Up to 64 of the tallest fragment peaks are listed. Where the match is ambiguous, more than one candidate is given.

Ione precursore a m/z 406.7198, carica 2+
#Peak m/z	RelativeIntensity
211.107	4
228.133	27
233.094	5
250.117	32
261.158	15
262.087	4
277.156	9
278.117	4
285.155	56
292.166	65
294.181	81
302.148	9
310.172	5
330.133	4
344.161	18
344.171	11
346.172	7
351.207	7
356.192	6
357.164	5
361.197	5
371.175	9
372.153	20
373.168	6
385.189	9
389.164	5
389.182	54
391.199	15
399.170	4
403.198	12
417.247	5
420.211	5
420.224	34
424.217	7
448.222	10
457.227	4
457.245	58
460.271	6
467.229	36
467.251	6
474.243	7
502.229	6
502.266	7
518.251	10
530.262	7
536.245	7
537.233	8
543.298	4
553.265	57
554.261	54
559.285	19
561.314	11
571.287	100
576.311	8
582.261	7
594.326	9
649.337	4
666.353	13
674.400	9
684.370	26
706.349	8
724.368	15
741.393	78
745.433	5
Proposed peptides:
1) AGLNYKF (confidence 99%)
Modified residues: none; Elemental formula: C39H57N9O10; Error: +2.7 ppm; Intensity explained: 44%; Bonds covered: 5 of 6; Neutral mass: 811.425 Da; Stretches of unproven order: K6-F7
Labelled peaks: 294.18 = y2 +KF, 457.25 = y3 +Y, 571.29 = y4 +N, 684.37 = y5 +L, 741.39 = y6 +G, 356.19 = b4, 277.16 = y2-NH3, 554.26 = y4-NH3, 724.37 = y6-NH3, 502.23 = b5-NH3, 285.16 = internal GLN, 391.20 = internal LNY, 448.22 = internal GLNY

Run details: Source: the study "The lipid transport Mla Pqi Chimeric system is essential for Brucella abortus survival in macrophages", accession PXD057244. In terms of species, the sample is from Brucella abortus. The study characterises Mpc, a lipid transport complex with homology to the Mla and Pqi systems, in Brucella abortus, looking at its roles in envelope stress tolerance, macrophage survival and outer membrane vesicle lipid composition. This proteomics dataset is a Strep-tag pull-down of MpcA from a strain carrying chromosomal MpcA-StrepTag, used to identify its interaction partners. Sample details: material: cell lysate; extract: Strep-tag affinity pull-down of MpcA (MagStrep XT beads). Proteins were cut into peptides with trypsin. The data come from timsTOF Pro.